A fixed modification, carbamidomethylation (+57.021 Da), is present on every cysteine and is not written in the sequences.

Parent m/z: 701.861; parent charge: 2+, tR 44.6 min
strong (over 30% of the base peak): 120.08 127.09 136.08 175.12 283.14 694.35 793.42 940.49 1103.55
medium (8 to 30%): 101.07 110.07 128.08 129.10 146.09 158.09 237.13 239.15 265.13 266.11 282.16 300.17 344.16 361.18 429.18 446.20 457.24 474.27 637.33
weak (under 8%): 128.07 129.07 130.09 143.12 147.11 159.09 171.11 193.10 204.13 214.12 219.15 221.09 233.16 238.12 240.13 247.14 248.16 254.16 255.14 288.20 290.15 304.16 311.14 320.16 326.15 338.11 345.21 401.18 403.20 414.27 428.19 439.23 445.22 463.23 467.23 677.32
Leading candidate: (carb)-QKYFVGYLGER (high)
PTMs: carbamylation on the N-terminus; Monoisotopic mass: 1401.7041 Da; Intensity explained: 68%; Taxon: Homo sapiens; Neutral mass: 1401.707 Da
Identified fragments: y_1 at 175.12; y_2 at 304.16; y_3 at 361.18; y_4 at 474.27; y_5 at 637.33; y_6 at 694.35; y_7 at 793.42; y_8 at 940.49; y_9 at 1103.55; b_2 at 300.17; b_3 at 463.23; y_1-17 at 158.09; y_3-17 at 344.16; y_4-17 at 457.24; y_6-17 at 677.32; b_2-18 at 282.16; b_2-17 at 283.14; b_3-18 at 445.22; b_3-17 at 446.20; internal-LG-28 at 143.12; internal-LG at 171.11; internal-GY-28 at 193.10; internal-FV-28 at 219.15; internal-GY at 221.09; internal-FV at 247.14; internal-YF at 311.14; internal-VGY at 320.16; internal-KYF at 439.23; internal-YFVG at 467.23; imm Q at 101.07; imm F at 120.08; imm Y at 136.08

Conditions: Species: Homo sapiens. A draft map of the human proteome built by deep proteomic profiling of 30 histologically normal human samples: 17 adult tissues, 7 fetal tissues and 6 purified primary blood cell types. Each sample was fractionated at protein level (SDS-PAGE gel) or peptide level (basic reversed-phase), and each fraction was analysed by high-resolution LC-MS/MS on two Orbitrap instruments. Recorded for this sample: clinical group: histologically normal; time: adult; material: CD4+ T cells; extract: SDS-PAGE gel protein fractionation; method: gel fractionation, LTQ Orbitrap Velos; fraction: 07. The digestion used trypsin. How were the ions fragmented? By HCD.